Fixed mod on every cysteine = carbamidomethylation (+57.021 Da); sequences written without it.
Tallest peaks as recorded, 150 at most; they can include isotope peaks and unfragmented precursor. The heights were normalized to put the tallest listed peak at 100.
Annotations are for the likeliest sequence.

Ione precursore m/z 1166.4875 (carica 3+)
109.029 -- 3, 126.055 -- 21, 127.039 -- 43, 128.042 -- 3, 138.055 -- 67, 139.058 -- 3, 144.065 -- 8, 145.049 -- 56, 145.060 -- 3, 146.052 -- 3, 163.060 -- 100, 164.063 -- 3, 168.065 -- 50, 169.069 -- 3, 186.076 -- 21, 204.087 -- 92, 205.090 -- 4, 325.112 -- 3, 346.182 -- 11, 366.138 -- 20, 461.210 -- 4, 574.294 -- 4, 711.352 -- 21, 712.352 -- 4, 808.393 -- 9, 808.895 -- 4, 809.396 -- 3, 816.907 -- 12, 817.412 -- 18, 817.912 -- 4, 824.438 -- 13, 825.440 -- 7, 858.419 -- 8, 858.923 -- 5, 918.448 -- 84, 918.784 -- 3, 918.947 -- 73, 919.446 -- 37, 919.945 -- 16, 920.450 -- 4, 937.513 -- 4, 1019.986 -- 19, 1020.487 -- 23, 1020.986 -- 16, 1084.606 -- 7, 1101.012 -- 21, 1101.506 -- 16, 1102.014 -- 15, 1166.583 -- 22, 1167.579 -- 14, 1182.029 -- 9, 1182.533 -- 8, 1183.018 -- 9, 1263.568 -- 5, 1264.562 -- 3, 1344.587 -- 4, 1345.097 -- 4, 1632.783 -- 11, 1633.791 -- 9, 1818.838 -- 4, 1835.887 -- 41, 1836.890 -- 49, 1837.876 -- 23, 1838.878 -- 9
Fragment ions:
| m/z | ion |
|---|---|
| 346.182 | y(3) |
| 461.210 | y(4) |
| 574.294 | y(5) |
| 711.352 | y(6) |
| 824.438 | y(7) |
| 937.513 | y(8) |
| 138.055 | HexNAc fragment oxonium |
| 144.065 | HexNAc fragment oxonium |
| 168.065 | HexNAc-2H2O oxonium |
| 186.076 | HexNAc-H2O oxonium |
| 204.087 | HexNAc oxonium |
| 366.138 | HexHexNAc oxonium |
| 816.907 | Y0(2+) |
| 918.448 | Y1(2+) |
| 1019.986 | Y2(2+) |
| 1101.012 | Y3(2+) |
| 1835.887 | Y1 |
| 139.058 | HexNAc fragment oxonium isotope |
| 169.069 | HexNAc-2H2O oxonium isotope |
| 205.090 | HexNAc oxonium isotope |
| 712.352 | y(6) isotope |
| 817.412 | Y0(2+) isotope |
| 817.912 | Y0(2+) 2nd isotope |
| 825.440 | y(7) isotope |
| 918.947 | Y1(2+) isotope |
| 919.446 | Y1(2+) 2nd isotope |
| 919.945 | Y1(2+) 3rd isotope |
| 1020.487 | Y2(2+) isotope |
| 1020.986 | Y2(2+) 2nd isotope |
| 1101.506 | Y3(2+) isotope |
| 1102.014 | Y3(2+) 2nd isotope |
| 1836.890 | Y1 isotope |
Peptide candidates:
* FGN[Glycan:HexNAc2Hex9]ETFIIHLDNGR | 90%
Mods: an N-glycan of composition HexNAc2Hex9 on N3
Molecular formula: C143H225N23O77
Precursor mass error: +0.3 ppm
Intensity explained: 65%
Bond coverage: 6 of 13
Protein: Extracellular serine/threonine protein kinase FAM20C (FAM20C, Q8IXL6)
Position in protein: 468-481
Organism: Homo sapiens
Precursor neutral mass: 3496.441 Da
Order not shown by the fragments: F1-F6, N12-R14

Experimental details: Organism(s): Homo sapiens. Protease used: trypsin. Tandem mass spectra were obtained on Q Exactive by means of HCD fragmentation.